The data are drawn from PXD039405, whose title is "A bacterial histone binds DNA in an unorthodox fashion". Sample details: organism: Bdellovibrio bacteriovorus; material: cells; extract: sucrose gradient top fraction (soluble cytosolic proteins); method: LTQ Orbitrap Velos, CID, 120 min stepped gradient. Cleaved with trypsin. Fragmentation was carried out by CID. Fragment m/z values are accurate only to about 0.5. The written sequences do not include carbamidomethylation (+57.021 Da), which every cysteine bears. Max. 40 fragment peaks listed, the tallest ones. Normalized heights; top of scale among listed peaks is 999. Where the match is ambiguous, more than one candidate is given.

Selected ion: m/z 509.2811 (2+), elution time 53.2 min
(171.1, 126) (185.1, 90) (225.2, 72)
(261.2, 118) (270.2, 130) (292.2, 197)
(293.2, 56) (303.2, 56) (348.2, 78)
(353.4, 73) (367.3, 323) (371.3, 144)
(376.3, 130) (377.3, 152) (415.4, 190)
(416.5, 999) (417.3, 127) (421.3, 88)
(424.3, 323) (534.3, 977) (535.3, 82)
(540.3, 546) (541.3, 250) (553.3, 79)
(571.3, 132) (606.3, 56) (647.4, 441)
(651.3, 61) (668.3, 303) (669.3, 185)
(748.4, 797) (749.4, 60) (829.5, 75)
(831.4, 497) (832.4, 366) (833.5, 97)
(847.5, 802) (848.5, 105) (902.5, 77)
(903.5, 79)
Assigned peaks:
261.2 → y2
376.3 → y3
534.3 → y5
647.4 → y6
748.4 → y7
847.5 → y8
424.3 → y8²⁺
171.1 → b2
270.2 → b3
371.3 → b4
571.3 → b6
829.5 → y8-H2O
415.4 → y8-H2O²⁺
353.4 → b4-H2O
553.3 → b6-H2O
535.3 → y5 isotope
749.4 → y7 isotope
848.5 → y8 isotope
Ranking:
- AVVTLSADNK: very high
Modified residues: none
Theoretical neutral mass: 1016.5502 Da
Mass error: -2.5 ppm
Bonds covered: 7 of 9
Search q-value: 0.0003
Protein match: Thiol peroxidase (tpx, Q6MQY7)
Position in protein: 132-141
Observed mass: 1016.548 Da
Order not shown by the fragments: A1-V2, N9-K10